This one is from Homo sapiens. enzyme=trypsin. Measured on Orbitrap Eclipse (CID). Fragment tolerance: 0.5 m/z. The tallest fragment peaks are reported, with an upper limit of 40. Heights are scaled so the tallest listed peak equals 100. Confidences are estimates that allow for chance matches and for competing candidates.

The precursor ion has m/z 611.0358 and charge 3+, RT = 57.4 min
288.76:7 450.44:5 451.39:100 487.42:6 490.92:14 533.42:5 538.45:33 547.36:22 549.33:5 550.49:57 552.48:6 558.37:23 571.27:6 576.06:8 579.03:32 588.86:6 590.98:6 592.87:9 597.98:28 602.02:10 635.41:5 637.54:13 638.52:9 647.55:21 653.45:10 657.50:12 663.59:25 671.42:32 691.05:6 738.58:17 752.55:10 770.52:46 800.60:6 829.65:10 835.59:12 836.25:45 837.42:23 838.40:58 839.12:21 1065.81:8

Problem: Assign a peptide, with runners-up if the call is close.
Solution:
1) [TMTpro]-RDLQYITVSK[TMTpro] (0.99)

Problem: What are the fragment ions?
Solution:
451.39,y1
538.45,y2
671.42,b3-H2O
597.98,b7²⁺
558.37,b2-H2O
547.36,b6²⁺
647.55,b8²⁺
738.58,y4
490.92,b5²⁺
637.54,y3
288.76,b2²⁺
588.86,b7-H2O²⁺
691.05,b9²⁺
800.60,b4-NH3

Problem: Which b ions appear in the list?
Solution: b2, b5, b6, b7, b8 and b9.

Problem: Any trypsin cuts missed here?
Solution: 1; cleavage was missed after R1.

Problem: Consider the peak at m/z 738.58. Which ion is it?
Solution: The peak at m/z 738.58 is assigned to y4, which represents the last 4 residues (TVSK), charge 1+.